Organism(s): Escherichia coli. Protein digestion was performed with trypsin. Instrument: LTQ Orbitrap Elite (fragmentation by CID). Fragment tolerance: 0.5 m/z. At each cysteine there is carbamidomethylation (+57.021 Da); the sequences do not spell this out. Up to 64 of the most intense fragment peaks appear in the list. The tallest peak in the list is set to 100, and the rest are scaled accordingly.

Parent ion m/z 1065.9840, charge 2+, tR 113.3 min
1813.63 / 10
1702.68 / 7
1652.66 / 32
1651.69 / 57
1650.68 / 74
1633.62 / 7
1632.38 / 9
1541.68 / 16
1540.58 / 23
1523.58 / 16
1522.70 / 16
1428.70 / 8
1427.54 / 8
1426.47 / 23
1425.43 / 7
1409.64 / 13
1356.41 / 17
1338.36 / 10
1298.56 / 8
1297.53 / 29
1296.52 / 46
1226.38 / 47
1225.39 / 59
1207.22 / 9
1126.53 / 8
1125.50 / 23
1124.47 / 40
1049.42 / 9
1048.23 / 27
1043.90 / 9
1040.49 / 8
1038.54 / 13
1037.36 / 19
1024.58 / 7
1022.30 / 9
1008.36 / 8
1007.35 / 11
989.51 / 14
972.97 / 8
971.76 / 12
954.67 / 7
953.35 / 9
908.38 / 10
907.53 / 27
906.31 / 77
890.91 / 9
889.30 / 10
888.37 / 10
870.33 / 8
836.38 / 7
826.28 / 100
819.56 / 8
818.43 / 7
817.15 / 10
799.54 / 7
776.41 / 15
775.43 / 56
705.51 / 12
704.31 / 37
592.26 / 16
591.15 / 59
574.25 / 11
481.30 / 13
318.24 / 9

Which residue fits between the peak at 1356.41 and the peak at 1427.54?
Gap of 71.13 observed, consistent with residue mass 71.04 for alanine (A).

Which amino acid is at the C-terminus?
The residue is lysine (K).

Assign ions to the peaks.
826.28  y15²⁺
906.31  b8 or y8
1650.68  y15
1225.39  b11 or y11
591.15  y5
1651.69  y15 isotope
775.43  y7
1296.52  y12
1124.47  y10
704.31  y6
1297.53  y12 isotope
1540.58  b14
1125.50  y10 isotope
1037.36  y9
1356.41  b12
592.26  y5 isotope
1541.68  b14 isotope
776.41  y7 isotope
1038.54  y9 isotope
481.30  b4
971.76  y17²⁺
1007.35  b9
574.25  y5-NH3
1813.63  b16
888.37  y8-H2O or b8-H2O
1338.36  b12-H2O
318.24  y3
1428.70  b13 isotope
1008.36  b9 isotope
1427.54  b13
1425.43  y13
818.43  b7-NH3

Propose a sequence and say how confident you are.
TSYEPQEATSMMALCINGK 0.99

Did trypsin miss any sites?
Missed sites: 0.

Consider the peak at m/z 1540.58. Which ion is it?
mz=1540.58; ion=b14; description=the first 14 residues (TSYEPQEATSMMAL), charge 1+

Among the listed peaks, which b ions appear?
b4, b9, b12, b13, b14 and b16.

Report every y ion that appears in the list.
y3, y5, y6, y7, y9, y10, y12, y13, y15 and y17.